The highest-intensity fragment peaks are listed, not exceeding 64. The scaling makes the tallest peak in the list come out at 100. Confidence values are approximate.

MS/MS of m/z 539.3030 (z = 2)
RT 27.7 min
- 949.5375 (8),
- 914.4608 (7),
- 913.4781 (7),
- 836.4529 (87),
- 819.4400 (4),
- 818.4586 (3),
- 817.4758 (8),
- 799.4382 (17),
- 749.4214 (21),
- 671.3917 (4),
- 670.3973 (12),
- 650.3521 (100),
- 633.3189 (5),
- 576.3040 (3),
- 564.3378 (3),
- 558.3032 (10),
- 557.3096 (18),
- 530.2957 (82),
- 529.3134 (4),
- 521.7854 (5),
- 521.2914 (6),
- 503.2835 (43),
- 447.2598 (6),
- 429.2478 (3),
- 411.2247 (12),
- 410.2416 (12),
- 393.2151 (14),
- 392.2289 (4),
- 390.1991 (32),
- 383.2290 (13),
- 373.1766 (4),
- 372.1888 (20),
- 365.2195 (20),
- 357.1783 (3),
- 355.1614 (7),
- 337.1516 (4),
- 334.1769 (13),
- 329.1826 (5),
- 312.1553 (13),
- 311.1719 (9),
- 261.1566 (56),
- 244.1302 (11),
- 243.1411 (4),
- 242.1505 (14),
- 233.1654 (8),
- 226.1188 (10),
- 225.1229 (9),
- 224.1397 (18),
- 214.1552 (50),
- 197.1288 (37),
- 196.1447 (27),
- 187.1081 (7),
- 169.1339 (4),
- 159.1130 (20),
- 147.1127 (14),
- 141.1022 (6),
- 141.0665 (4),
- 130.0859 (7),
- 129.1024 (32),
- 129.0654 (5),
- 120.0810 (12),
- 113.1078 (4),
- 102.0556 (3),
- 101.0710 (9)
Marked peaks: a1 101.0710, immonium E 102.0556, immonium F 120.0810, y1-H2O 129.1024, y1-NH3 130.0859, y1 147.1127, int(SV-CO) 159.1130, int(SV) 187.1081, a2 214.1552, b2-H2O 224.1397, b2-NH3 225.1229, b2 242.1505, y4-H2O++ 243.1411, y2-NH3 244.1302, y2 261.1566, b3-H2O 311.1719, b3-NH3 312.1553, b3 329.1826, int(SVF) 334.1769, int(LEN) 357.1783, y3-H2O 372.1888, y3-NH3 373.1766, y3 390.1991, b4-H2O 410.2416, b4-NH3 411.2247, int(LSVF) 447.2598, y4 503.2835, precursor-H2O++ 530.2957, b5-H2O 557.3096, y5 650.3521, b6-H2O 670.3973, y6 749.4214, b7-H2O 799.4382, y7 836.4529, b8-H2O 913.4781, b8-NH3 914.4608, y8 949.5375
Rank 1: QLSVFLENK (prob. 0.50) / QISVFLENK (prob. 0.50)
I/L variants: identical fragment masses.

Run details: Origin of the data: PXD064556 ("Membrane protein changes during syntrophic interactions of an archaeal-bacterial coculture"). The study covers Nitratidesulfovibrio vulgaris str. Hildenborough and Methanococcus maripaludis S2. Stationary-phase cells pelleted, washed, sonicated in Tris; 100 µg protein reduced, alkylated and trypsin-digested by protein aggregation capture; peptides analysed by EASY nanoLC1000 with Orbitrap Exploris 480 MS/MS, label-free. Sample conditions: treatment: monoculture; material: whole cells; medium: CCMA medium, anaerobic, 37 °C; time: stationary phase. Protease for the digest: trypsin. Instrument: Orbitrap Exploris 480; fragmentation: HCD.